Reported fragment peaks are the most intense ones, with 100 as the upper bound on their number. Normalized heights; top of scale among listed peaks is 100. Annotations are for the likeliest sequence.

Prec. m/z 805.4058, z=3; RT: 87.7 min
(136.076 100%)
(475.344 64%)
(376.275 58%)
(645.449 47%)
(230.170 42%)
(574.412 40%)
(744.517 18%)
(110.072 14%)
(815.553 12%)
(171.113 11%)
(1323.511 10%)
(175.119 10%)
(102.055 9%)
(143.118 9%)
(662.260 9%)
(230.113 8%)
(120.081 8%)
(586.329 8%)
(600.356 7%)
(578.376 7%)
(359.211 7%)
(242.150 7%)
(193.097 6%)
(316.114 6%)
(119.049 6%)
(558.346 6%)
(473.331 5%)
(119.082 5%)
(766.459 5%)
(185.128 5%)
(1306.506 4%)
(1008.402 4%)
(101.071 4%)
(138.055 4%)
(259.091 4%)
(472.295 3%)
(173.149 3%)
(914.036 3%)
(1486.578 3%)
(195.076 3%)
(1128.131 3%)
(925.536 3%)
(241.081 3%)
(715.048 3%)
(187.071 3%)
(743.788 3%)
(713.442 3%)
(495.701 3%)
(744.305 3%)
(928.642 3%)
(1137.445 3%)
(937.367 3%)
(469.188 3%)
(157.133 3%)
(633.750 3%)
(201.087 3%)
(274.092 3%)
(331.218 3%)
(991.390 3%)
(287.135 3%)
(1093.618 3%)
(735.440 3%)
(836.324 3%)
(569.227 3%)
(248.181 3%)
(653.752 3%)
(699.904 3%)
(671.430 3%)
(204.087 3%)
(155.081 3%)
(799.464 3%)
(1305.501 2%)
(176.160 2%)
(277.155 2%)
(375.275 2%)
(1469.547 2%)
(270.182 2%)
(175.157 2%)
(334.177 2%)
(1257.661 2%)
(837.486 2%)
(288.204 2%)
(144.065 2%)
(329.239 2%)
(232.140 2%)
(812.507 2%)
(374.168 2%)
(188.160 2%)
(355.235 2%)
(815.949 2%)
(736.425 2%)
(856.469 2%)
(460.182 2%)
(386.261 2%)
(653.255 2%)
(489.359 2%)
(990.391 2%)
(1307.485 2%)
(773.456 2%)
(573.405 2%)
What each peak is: 101.071 immonium Q, 102.055 immonium E, 136.076 immonium Y, 143.118 int AV-CO, 157.133 int LA-CO, 171.113 int AV, 185.128 int LA, 187.071 int EG, 201.087 int AE, 230.113 b2, 230.170 whole tag, 241.081 int EE-H2O, 242.150 int AVA, 259.091 int EE, 270.182 int VAV, 277.155 int YL, 287.135 b3, 316.114 int EEG, 334.177 int GYL, 355.235 int LAVA, 374.168 b4, 376.275 y1, 475.344 y2, 574.412 y3, 645.449 y4, 744.517 y5, 815.553 y6, 836.324 b8, 928.642 y7, 937.367 b9, 990.391 b10-H2O, 1008.402 b10, 1137.445 b11, 1305.501 b13-H2O, 1323.511 b13, 1469.547 b14-NH3, 1486.578 b14
Possible identities:
1. TQGSTC[+57.0215]SNTAEEGYLAVAVVK[+229.1629] (prob. 0.99)
Modifications: carbamidomethylation on C6 and a TMT 6/10/11-plex tag on K21
Calculated mass: 2413.1998 Da
Precursor error: -1.7 ppm
Bond coverage: 15 of 20
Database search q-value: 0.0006
Stretches of unproven order: T1-Q2, T5-N8, E12-G13

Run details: The sample was taken from Canis lupus familiaris. Protease for the digest: trypsin. Instrument: Q Exactive Plus.